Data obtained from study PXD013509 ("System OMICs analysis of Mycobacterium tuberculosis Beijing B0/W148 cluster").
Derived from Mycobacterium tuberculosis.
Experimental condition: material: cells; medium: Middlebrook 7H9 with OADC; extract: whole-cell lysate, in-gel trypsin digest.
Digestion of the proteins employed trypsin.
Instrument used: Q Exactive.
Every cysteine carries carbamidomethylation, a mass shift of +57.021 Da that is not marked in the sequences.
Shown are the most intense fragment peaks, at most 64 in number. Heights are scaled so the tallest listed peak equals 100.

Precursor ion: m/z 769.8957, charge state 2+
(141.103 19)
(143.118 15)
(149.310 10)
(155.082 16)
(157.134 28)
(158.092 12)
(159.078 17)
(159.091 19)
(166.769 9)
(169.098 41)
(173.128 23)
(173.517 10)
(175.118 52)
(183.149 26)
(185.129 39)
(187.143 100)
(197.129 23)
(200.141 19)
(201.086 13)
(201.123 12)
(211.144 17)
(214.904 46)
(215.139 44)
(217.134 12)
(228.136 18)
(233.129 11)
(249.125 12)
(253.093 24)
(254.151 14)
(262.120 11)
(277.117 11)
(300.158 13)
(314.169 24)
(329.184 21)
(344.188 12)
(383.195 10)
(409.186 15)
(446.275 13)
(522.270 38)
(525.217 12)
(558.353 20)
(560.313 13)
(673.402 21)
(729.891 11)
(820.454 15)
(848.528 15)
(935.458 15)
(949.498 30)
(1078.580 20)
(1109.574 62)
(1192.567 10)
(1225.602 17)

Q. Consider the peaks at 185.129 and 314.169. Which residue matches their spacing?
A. A difference of 129.040 is observed; it matches glutamate (E), residue mass 129.043.

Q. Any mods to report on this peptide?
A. No modification to report.

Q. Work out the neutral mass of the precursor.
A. Taking the proton mass 1.00728 off the m/z and then multiplying by 2 gives 1537.777 Da.

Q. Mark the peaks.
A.
- 175.12: y1 +R
- 446.28: y4 +GTL
- 560.31: y5 +N
- 673.40: y6 +L
- 820.45: y7 +F
- 949.50: y8 +E
- 1225.60: y10 +FE
- 185.13: b2 +LA
- 314.17: b3 +E
- 158.09: y1-NH3
- 157.13: a2

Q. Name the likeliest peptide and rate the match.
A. {"LAEFEEFLNGTLR": "99%"}

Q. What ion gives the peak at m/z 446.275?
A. Ion: y4. m/z: 446.275. Corresponds to the last 4 residues (GTLR), charge 1+.

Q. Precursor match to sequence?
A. Calculated m/z 769.8961 implies an error of -0.5 ppm.